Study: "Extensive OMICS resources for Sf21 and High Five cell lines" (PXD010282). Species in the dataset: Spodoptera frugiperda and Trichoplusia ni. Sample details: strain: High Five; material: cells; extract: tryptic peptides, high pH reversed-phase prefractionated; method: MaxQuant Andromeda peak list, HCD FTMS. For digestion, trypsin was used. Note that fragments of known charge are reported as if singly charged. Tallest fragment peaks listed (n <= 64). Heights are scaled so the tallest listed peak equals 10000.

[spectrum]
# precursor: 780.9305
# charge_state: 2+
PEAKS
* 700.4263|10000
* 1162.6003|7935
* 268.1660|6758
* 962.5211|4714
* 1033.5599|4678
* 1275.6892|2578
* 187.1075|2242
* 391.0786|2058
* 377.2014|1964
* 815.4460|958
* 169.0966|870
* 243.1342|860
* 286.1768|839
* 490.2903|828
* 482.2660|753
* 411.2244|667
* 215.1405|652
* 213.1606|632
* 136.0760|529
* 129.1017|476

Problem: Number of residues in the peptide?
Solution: Peptide length = 14 residues.

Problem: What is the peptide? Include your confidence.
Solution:
1. VSVLEAFDPLLTEK, firm

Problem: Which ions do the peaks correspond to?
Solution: 377.20 is y3+ | 490.29 is y4+ | 700.43 is y6+ | 815.45 is y7+ | 962.52 is y8+ | 1033.56 is y9+ | 1162.60 is y10+ | 1275.69 is y11+ | 187.11 is b2+ | 286.18 is b3+ | 129.10 is y1-H2O+ | 169.10 is b2-H2O+ | 268.17 is b3-H2O+ | 213.16 is internal VL | 215.14 is internal LT | 243.13 is internal LE

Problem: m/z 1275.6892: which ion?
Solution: Ion: y11+. m/z: 1275.6892. Corresponds to the last 11 residues (LEAFDPLLTEK), charge 1+.

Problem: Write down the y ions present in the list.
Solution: y3, y4, y6, y7, y8, y9, y10 and y11.

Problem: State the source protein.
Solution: Phosphatidylinositol 4-phosphate 3-kinase C2 domain-containing subunit alpha isoform X1 (LOC118263246, A0A9R0EFQ0, Spodoptera frugiperda), residues 368 to 381 (not unique: other genes encoding it, 2).